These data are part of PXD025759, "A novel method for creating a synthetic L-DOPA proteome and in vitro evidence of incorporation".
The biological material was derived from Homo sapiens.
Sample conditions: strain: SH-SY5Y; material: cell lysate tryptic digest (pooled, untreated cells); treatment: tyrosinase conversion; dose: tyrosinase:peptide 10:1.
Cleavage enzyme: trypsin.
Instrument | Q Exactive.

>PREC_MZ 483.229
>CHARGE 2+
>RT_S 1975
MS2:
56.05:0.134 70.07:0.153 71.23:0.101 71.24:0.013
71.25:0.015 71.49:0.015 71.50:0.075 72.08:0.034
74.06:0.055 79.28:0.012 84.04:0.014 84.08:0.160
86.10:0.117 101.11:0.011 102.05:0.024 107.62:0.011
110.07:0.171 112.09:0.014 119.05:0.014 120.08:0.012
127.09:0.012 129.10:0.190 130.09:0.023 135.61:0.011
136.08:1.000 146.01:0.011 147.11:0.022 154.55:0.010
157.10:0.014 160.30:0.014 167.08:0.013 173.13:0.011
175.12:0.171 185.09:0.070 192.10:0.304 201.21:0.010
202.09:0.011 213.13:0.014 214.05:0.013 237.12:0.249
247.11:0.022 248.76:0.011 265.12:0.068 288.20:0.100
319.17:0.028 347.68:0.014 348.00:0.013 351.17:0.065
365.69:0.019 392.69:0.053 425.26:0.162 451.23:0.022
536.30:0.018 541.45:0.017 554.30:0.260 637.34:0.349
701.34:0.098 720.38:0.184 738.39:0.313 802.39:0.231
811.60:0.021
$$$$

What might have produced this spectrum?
{"YTM[+15.9949]EHIR": "99%"}

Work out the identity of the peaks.
74.06 (Imm-T); 84.04 (Imm-E-H2O); 86.10 (Imm-L/I); 102.05 (Imm-E); 110.07 (Imm-H); 112.09 (Imm-R-NH3); 136.08 (Imm-Y); 175.12 (y1+); 237.12 (a2+); 247.11 (b2-H2O+); 265.12 (b2+); 288.20 (y2+); 319.17 (y5-CH4SO++); 351.17 (y5++); 392.69 (y6-H2O++); 425.26 (y3+); 451.23 (precursor-CH4SO++); 536.30 (y4-H2O+); 554.30 (y4+); 637.34 (y5-CH4SO+); 701.34 (y5+); 738.39 (y6-CH4SO+); 802.39 (y6+)

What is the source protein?
Alpha-actinin-1 (ACTN1, P12814), residues 708 to 714 (other genes whose proteins hold it: 2).

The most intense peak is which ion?
Ion: Imm-Y. m/z: 136.08. Corresponds to the immonium ion of tyrosine.

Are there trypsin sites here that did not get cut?
No, none.